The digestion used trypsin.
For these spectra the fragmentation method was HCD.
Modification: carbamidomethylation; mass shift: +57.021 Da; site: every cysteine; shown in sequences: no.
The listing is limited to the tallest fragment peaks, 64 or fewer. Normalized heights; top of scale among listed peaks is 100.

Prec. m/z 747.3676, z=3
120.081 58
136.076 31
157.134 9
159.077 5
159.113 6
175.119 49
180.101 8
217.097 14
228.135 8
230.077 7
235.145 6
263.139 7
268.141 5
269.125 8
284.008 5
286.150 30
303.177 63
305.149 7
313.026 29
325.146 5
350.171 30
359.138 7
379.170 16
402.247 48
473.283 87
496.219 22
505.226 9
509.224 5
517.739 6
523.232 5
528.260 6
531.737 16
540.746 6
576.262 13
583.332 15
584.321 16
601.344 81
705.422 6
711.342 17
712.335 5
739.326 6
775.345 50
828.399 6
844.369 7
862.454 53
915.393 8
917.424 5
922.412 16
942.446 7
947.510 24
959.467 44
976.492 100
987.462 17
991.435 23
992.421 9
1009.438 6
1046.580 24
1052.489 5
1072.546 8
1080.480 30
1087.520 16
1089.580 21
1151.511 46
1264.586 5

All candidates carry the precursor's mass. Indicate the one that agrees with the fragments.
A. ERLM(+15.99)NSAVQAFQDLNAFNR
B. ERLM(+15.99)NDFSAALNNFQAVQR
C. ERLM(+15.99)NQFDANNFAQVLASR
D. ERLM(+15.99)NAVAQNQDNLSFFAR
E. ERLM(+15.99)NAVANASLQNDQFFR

Choice B (ERLM(+15.99)NDFSAALNNFQAVQR).

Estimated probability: 0.99
Peaks accounted for: 120.081 = imm F; 159.077 = internal SA; 175.119 = y_1; 228.135 = internal LN; 230.077 = internal ND; 268.141 = b_2-H2O; 269.125 = b_2-NH3; 286.150 = b_2; 303.177 = y_2; 379.170 = b_6-H2O++; 402.247 = y_3; 473.283 = y_4; 496.219 = b_8-H2O++; 505.226 = b_8++; 528.260 = b_4-H2O; 531.737 = b_9-H2O++; 540.746 = b_9++; 576.262 = b_10++; 584.321 = y_5-NH3; 601.344 = y_5; 711.342 = b_6-CH4SO; 775.345 = b_6; 862.454 = y_7; 922.412 = b_7; 959.467 = y_8-NH3; 976.492 = y_8; 991.435 = b_8-H2O; 992.421 = b_8-NH3; 1009.438 = b_8; 1052.489 = a_9; 1072.546 = y_9-NH3; 1080.480 = b_9; 1087.520 = b_10-CH4SO; 1089.580 = y_9; 1151.511 = b_10; 1264.586 = b_11